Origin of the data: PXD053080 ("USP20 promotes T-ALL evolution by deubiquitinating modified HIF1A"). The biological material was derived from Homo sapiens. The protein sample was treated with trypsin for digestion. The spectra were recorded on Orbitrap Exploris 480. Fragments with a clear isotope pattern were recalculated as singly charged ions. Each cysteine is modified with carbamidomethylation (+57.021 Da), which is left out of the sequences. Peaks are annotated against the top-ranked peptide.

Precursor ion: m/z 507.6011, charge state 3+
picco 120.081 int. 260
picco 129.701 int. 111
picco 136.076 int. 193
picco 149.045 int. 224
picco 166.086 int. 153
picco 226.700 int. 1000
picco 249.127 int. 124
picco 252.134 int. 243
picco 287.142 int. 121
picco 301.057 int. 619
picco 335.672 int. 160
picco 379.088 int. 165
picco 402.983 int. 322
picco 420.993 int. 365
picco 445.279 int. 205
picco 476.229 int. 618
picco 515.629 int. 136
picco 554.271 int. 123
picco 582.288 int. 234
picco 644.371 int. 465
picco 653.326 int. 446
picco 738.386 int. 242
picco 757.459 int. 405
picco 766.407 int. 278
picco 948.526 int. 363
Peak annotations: 120.081: imm F; 252.134: int. PPG; 287.142: b6 2+; 335.672: b7 2+; 476.229: b5; 554.271: y4; 738.386: y6; 948.526: y8
Rank 1: HSPPGPPILAEMFK
Probability correct: 90%
Other contenders: none in contention
Calculated mass: 1519.7857 Da
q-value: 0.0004
Protein match: Obscurin-like protein 1 (OBSL1, O75147)
Location: 515-528
Observed mass: 1519.781 Da
Order not shown by the fragments: H1-G5, L9-A10, E11-K14